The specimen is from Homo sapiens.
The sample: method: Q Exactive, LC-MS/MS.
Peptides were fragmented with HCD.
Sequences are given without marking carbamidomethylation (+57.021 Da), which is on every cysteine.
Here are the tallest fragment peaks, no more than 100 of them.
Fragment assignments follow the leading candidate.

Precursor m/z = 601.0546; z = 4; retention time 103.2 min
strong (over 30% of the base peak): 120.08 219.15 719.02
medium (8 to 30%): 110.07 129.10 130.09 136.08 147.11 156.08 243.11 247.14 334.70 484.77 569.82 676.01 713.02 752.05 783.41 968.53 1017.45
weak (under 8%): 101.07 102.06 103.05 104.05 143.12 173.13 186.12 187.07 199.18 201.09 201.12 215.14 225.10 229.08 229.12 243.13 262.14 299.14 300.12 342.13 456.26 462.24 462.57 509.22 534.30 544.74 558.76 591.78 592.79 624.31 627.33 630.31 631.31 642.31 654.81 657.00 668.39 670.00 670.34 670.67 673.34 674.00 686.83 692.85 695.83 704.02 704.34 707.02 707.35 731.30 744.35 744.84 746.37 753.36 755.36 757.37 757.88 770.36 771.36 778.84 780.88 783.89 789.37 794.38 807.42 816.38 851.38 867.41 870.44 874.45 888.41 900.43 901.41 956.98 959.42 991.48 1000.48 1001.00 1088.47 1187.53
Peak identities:
156.08	y(1)
243.11	y(2)
668.39	y(6)
334.70	y(6)++
783.41	y(7)
456.26	y(8)++
968.53	y(9)
484.77	y(9)++
534.30	y(10)++
569.82	y(11)++
627.33	y(12)++
692.85	y(13)++
462.24	y(13)+++
757.37	y(14)++
657.00	y(18)+++
676.01	y(19)+++
719.02	y(20)+++
752.05	y(21)+++
247.14	b(2)
867.41	b(16)++
225.10	y(2)-H2O
870.44	b(8)-H2O
1000.48	b(9)-NH3
219.15	a(2)
173.13	IS-CO internal
186.12	GK internal
187.07	EG internal
201.12	IS internal
229.12	VE internal
102.06	immonium E
104.05	immonium M
110.07	immonium H
120.08	immonium F
Proposed peptides:
* FVEGAREVEMDAVGKDGRVISH, confident
Molecular formula: C102H165N31O34S
Calculated mass: 2400.1856 Da
From protein: Carbamoyl-phosphate synthase [ammonia], mitochondrial (CPS1, P31327)
Taxon: Homo sapiens
Order not fixed by the main ion series: A5-V8, G17-I20